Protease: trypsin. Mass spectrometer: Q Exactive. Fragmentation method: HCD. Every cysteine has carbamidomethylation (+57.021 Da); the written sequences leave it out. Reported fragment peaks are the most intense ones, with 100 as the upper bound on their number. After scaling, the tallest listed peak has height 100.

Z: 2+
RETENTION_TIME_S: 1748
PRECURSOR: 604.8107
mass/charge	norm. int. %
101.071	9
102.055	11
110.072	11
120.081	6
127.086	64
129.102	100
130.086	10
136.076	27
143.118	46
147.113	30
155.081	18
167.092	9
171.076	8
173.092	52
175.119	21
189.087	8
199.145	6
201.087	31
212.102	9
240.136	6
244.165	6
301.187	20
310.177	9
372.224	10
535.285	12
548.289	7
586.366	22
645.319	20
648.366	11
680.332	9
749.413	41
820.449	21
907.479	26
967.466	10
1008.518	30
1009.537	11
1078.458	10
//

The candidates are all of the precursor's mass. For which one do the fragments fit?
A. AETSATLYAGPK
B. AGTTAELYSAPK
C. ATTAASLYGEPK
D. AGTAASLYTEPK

A, i.e. AETSATLYAGPK.

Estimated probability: 99%
Peak labels: 102.06: imm(E), 127.09: internal GP-28, 129.10: y1-18, 130.09: y1-17, 136.08: imm(Y), 147.11: y1, 155.08: internal GP, 171.08: internal TS-18, 173.09: a2, 189.09: internal TS, 201.09: b2, 244.17: y2, 301.19: y3, 372.22: y4, 535.29: y5, 648.37: y6, 749.41: y7, 820.45: y8, 907.48: y9, 1008.52: y10